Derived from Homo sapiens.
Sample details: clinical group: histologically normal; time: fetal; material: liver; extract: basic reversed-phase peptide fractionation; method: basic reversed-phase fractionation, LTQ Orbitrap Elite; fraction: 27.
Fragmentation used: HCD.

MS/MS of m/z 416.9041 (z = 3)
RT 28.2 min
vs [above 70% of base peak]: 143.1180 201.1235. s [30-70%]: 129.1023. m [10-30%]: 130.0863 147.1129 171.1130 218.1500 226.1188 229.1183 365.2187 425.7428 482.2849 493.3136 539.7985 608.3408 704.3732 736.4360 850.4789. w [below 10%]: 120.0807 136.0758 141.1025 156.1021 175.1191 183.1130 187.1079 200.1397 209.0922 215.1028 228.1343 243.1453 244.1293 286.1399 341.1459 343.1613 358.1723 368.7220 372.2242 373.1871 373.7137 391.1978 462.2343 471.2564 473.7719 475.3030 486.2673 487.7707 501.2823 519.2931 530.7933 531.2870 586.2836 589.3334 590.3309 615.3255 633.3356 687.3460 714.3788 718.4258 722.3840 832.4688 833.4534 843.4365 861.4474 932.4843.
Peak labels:
y1 147.1129
y2 218.1500
y3 365.2187
y3++ 183.1130
y4 493.3136
y5 608.3408
y6 736.4360
y6++ 368.7220
y7 850.4789
y7++ 425.7428
y8++ 482.2849
y9++ 539.7985
y10++ 589.3334
b2 171.1130
b3 286.1399
y1-H2O 129.1023
y1-NH3 130.0863
y2-H2O 200.1397
y2-NH3 201.1235
y4-H2O 475.3030
y5-H2O 590.3309
y6-H2O 718.4258
y7-H2O 832.4688
y7-NH3 833.4534
y8-NH3++ 473.7719
y9-H2O++ 530.7933
y9-NH3++ 531.2870
a2 143.1180
int. VD-CO 187.1079
int. VD 215.1028
int. IN 228.1343
int. DI 229.1183
int. NK 243.1453
int. KD 244.1293
int. DIN 343.1613
int. NKD 358.1723
int. KDK 372.2242
int. DKF 391.1978
int. DKFA 462.2343
int. DINK 471.2564
int. NKDK 486.2673
int. KDKF 519.2931
imm(F) 120.0807
Plausible peptides: {"AVDINKDKFAK": "99%"}
Share of listed intensity explained: 86%
Cleavages seen: 10 of 10
Order taken from the database: none